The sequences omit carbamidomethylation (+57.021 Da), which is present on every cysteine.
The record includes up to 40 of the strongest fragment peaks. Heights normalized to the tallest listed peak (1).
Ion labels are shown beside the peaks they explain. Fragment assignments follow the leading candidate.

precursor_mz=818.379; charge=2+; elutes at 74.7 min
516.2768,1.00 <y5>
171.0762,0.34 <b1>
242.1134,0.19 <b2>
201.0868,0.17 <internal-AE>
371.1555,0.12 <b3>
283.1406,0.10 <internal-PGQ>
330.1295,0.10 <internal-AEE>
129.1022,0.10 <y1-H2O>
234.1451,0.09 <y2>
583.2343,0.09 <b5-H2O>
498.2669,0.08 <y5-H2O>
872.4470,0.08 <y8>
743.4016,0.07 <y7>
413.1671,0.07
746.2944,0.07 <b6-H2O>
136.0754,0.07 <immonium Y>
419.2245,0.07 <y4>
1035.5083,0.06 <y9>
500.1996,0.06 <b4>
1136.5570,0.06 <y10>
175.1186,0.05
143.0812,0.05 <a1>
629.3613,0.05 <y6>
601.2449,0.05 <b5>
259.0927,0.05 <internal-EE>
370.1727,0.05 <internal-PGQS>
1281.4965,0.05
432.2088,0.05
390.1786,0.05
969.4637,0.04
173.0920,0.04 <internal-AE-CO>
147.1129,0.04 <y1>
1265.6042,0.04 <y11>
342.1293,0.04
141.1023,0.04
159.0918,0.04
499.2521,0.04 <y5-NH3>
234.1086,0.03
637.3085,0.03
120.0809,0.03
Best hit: (ac)-QAEETYENIPGQSK
Certainty: probable, 90%
Modified residues: acetylation on the N-terminus
Calculated monoisotopic mass: 1634.7424 Da
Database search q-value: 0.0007
Source protein: Importin-5 (IPO5, O00410)
Protein positions: 28-41
Species: Homo sapiens

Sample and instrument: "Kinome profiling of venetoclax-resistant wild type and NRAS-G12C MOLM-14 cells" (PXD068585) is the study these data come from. The sample material stems from Homo sapiens. Sample conditions: strain: MOLM-14; material: cells; genotype: NRAS G12C; extract: multiplexed kinase inhibitor bead enrichment. Proteolysis was carried out with trypsin. For these measurements the instrument was Q Exactive HF and fragmentation was done by HCD.